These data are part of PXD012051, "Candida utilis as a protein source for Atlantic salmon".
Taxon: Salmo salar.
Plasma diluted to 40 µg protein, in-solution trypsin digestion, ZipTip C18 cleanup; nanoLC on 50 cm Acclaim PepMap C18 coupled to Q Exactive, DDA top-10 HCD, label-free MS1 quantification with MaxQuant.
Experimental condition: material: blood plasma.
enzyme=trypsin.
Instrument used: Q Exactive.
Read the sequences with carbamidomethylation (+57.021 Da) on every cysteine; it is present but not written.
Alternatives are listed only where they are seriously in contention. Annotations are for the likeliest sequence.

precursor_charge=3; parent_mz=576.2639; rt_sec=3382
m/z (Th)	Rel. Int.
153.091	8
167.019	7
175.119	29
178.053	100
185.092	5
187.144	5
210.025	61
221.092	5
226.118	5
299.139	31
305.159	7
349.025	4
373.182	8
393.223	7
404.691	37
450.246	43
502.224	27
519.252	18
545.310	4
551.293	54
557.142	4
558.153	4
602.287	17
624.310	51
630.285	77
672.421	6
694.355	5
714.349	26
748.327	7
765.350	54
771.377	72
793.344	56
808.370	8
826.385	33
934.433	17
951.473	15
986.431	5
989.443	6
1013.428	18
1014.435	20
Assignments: 175.12 [y1] | 221.09 [internal YG] | 305.16 [y2-NH3] | 373.18 [b3] | 393.22 [y3] | 450.25 [y4] | 502.22 [b4] | 551.29 [y5] | 602.29 [a5] | 630.29 [b5] | 714.35 [y6] | 765.35 [a6] | 771.38 [y7] | 793.34 [b6] | 934.43 [y8] | 1013.43 [b8] | 1014.44 [b8 isotope]
Leading candidate: RSEEQYYGYTGAFR
ID confidence: very high, 99%
Bond coverage: 10 of 13; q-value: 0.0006; Precursor neutral mass: 1725.770 Da; Stretches of unproven order: R1-E3, A12-F13